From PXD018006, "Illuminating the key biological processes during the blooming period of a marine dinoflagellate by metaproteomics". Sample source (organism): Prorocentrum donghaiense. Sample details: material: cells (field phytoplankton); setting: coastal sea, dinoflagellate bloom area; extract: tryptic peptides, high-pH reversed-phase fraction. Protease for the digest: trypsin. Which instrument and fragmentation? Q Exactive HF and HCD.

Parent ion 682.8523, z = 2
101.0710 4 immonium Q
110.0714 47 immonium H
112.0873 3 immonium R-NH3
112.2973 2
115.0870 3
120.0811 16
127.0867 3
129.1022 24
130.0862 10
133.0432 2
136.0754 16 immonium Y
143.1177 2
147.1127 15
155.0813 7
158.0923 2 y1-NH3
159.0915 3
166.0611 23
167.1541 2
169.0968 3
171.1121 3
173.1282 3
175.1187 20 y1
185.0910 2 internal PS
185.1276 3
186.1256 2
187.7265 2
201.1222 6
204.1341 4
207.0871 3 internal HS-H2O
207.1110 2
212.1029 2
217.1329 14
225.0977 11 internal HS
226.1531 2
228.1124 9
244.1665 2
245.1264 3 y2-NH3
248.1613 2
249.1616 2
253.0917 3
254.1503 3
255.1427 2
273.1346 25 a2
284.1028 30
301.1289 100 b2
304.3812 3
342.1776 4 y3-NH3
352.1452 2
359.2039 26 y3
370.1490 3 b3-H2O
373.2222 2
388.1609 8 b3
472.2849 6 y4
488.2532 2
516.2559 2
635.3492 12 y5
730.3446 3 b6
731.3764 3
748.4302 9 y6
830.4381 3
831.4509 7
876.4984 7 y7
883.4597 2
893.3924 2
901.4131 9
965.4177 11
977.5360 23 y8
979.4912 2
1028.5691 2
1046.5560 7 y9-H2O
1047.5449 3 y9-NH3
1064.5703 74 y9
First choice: YHSTQLYIPSR, probability 99%
Formula: C62H93N17O18
Mass error: +1.2 ppm
Intensity explained: 62%
Residues whose order the peaks leave open: Y1-H2, P9-S10